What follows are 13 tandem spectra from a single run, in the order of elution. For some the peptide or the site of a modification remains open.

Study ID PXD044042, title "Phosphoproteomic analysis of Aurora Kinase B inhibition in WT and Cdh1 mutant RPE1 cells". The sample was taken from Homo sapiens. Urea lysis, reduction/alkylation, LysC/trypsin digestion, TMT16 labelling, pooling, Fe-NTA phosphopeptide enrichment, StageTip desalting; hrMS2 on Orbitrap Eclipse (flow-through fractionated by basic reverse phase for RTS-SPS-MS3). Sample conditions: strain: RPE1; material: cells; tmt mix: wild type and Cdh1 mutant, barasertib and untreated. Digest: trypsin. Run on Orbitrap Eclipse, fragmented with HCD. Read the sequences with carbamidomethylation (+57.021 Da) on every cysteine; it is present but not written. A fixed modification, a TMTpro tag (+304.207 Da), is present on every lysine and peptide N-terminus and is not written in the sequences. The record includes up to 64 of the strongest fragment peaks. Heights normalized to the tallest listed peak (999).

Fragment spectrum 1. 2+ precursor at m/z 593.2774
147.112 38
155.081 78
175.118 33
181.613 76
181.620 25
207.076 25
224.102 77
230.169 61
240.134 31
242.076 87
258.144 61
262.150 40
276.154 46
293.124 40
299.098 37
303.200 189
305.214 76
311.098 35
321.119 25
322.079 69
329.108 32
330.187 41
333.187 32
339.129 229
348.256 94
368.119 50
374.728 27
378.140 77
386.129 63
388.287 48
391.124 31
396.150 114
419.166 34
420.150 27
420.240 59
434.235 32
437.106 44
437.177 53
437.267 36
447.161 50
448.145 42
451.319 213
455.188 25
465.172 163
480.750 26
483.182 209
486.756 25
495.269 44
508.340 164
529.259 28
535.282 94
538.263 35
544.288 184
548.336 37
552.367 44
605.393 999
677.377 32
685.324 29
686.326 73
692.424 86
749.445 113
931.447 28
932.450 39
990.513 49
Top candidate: not identified

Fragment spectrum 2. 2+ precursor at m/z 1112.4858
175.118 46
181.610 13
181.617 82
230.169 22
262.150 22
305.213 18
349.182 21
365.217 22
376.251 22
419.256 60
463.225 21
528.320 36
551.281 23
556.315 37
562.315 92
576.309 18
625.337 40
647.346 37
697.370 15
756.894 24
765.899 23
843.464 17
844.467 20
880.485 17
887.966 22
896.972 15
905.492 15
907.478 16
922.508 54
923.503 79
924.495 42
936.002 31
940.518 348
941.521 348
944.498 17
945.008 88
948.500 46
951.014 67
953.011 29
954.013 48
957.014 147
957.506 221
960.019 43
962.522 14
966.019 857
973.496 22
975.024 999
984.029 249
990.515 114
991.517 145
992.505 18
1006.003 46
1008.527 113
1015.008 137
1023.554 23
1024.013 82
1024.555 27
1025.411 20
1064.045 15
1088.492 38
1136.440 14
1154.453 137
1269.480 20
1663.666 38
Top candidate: unassigned

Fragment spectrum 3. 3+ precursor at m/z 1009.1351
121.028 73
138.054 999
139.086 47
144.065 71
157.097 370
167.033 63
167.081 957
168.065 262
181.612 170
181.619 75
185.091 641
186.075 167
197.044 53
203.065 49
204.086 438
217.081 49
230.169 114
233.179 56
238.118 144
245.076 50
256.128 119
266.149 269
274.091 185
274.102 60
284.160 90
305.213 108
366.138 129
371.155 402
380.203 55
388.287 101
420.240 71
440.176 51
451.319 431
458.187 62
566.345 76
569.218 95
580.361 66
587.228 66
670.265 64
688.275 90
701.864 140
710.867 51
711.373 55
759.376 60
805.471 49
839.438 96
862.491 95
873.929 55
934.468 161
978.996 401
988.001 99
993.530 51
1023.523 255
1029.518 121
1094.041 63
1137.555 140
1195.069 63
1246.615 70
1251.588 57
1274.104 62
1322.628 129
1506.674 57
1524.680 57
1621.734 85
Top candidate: none found

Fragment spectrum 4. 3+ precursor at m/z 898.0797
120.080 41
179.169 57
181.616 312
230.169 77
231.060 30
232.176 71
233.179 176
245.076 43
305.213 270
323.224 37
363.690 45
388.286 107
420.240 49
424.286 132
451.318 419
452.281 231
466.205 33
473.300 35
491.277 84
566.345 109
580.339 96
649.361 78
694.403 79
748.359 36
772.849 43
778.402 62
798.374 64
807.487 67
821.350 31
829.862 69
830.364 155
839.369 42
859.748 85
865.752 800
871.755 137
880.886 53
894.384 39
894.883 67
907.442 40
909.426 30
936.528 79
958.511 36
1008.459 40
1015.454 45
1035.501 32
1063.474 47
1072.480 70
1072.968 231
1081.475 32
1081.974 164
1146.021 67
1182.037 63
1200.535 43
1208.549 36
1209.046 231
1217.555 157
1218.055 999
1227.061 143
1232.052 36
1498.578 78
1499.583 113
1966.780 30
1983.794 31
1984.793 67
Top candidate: unknown

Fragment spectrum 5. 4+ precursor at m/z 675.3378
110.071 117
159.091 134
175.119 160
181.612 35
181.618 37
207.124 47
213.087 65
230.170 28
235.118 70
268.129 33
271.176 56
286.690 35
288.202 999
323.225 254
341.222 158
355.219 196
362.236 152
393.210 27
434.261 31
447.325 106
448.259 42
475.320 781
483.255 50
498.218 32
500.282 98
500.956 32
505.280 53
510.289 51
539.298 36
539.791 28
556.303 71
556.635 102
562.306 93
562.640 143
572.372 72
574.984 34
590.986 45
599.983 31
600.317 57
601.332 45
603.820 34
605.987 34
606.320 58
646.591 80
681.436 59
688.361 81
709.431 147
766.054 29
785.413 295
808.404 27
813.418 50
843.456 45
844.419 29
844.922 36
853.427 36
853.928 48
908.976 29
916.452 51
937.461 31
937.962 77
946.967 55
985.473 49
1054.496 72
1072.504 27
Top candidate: no peptide assigned

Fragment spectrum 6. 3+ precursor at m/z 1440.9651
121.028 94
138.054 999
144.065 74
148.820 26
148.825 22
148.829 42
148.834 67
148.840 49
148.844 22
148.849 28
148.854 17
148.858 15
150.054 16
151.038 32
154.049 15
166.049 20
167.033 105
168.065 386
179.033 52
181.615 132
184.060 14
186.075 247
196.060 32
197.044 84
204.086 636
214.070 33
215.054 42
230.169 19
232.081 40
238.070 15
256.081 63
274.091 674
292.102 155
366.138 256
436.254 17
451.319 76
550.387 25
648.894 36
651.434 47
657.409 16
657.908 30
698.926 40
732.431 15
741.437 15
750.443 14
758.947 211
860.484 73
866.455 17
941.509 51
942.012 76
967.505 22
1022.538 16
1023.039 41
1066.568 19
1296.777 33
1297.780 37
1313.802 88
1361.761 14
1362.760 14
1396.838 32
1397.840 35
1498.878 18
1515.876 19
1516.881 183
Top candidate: unknown

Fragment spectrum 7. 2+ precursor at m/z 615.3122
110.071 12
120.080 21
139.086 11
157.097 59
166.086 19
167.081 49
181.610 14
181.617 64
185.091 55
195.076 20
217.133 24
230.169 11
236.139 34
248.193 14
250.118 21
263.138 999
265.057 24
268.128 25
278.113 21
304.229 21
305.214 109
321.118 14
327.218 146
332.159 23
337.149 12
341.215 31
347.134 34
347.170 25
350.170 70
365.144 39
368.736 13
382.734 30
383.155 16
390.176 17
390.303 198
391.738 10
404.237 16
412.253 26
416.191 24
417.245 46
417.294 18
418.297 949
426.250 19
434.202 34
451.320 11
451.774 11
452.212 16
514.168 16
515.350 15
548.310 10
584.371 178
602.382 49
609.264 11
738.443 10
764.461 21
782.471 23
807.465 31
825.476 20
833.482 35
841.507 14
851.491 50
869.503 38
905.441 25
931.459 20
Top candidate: no reliable match

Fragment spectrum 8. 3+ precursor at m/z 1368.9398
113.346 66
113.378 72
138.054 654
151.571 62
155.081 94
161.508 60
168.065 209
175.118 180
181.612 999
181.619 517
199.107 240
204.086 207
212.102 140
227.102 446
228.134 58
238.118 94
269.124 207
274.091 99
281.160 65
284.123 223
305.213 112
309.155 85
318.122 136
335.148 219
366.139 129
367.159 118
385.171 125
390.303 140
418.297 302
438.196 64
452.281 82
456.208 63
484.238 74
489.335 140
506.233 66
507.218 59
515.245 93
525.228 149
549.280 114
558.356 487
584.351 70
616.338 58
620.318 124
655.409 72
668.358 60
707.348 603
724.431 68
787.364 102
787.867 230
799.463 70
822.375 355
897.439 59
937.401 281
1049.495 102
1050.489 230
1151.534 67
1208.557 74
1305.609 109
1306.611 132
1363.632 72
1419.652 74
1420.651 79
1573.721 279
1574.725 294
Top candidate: no peptide assigned

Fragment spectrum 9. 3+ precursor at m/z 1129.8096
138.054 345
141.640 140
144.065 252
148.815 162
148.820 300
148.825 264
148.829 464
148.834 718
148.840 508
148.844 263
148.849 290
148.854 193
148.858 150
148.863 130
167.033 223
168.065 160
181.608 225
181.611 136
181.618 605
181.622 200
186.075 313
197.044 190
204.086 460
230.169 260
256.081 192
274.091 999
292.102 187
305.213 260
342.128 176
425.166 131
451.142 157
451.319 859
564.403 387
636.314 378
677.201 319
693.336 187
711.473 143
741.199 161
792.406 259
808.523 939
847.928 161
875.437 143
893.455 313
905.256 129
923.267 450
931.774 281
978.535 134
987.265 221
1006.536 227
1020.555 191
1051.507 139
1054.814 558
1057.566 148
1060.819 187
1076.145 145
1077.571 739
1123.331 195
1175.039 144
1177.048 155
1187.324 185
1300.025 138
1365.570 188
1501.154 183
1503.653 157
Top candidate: unidentified

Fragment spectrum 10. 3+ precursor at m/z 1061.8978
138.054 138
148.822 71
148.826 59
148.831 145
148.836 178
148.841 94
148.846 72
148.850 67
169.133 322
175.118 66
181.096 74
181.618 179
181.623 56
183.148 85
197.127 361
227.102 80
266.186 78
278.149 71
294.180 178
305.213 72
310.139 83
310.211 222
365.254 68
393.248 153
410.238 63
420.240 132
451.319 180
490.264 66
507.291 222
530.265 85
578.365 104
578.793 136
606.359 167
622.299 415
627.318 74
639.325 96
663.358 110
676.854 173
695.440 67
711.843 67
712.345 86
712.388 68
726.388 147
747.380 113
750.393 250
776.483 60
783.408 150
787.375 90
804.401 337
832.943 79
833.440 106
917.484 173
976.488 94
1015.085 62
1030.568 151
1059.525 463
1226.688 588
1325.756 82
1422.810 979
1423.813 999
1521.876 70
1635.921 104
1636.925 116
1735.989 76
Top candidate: unidentified

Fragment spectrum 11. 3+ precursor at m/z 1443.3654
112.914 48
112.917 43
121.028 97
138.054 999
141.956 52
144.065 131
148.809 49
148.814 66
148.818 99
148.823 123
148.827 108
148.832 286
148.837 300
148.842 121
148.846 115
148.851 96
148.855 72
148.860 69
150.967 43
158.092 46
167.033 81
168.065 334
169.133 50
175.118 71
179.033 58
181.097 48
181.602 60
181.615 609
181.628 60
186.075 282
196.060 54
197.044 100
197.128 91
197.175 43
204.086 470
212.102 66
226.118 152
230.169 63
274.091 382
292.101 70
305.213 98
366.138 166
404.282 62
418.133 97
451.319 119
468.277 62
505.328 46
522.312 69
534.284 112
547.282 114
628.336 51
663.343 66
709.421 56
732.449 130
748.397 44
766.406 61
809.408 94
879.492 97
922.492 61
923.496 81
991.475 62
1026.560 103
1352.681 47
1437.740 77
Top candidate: no peptide assigned

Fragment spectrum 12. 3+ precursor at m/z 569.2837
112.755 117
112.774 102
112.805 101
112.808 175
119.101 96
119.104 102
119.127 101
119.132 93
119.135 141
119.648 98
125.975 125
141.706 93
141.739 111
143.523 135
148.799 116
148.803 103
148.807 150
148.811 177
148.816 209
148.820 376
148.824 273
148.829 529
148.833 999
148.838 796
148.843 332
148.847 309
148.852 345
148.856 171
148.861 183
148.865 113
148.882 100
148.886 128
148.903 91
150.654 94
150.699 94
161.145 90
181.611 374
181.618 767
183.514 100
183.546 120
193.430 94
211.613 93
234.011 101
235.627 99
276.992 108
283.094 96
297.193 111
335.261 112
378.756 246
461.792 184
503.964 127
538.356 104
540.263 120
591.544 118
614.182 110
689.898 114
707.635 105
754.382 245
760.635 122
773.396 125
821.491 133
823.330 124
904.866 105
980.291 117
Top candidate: none found

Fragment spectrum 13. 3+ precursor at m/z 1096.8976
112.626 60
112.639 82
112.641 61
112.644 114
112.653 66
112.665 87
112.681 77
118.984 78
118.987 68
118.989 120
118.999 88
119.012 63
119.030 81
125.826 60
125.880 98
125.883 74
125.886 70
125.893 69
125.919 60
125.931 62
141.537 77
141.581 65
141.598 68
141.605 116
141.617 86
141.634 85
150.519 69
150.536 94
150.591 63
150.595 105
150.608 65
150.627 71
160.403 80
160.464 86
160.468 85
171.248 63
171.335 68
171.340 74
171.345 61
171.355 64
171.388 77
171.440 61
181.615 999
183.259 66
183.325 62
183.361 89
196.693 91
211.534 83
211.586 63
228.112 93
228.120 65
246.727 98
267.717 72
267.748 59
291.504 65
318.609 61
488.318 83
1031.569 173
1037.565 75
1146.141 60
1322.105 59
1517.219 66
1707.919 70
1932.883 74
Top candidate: not identified